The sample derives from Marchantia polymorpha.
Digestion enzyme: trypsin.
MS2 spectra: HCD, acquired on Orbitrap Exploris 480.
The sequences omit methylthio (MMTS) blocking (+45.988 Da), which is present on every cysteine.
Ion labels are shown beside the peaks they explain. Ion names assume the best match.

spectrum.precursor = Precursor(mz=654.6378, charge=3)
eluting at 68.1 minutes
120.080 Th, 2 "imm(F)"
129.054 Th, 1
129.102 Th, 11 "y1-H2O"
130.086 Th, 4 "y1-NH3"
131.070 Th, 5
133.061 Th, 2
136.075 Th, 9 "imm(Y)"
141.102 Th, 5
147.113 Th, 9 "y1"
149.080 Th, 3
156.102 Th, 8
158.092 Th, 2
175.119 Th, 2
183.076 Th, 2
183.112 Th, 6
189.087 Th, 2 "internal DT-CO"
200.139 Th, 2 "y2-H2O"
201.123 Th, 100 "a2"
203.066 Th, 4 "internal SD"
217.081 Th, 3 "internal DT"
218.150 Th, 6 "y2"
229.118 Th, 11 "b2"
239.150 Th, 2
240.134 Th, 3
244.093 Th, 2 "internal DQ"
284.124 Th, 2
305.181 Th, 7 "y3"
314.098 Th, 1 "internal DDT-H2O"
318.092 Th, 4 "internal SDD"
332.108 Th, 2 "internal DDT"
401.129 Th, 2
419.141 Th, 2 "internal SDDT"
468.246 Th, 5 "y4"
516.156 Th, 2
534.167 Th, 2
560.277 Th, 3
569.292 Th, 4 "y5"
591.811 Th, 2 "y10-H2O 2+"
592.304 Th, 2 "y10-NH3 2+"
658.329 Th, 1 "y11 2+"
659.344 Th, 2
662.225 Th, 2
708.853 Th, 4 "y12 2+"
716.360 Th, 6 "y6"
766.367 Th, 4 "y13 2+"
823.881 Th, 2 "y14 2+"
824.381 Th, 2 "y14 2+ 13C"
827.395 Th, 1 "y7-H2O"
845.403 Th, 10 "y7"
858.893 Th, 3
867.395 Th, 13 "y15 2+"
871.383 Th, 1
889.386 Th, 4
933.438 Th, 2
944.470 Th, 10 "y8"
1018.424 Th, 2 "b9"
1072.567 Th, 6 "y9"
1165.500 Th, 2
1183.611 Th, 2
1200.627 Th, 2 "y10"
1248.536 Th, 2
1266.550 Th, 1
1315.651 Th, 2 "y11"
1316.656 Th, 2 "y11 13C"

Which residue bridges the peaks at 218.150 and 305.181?
A residue mass of 87.032, that of serine (S), matches the observed gap of 87.031.

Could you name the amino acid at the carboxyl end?
The residue is lysine (K).

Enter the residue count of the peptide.
Length: 17 residues.

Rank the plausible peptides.
DISDDTDQKVEFTYSAK [0.99]

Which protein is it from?
Transmembrane 9 superfamily member (AXG93_4343s1660, A0A176VWY3), residues 180 to 196.

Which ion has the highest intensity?
m/z 201.123 is identified as a2, representing the first 2 residues (DI), charge 1+, minus CO.

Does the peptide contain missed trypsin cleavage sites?
1 skipped, after K9.

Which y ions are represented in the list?
y1, y2, y3, y4, y5, y6, y7, y8, y9, y10, y11, y12, y13, y14 and y15.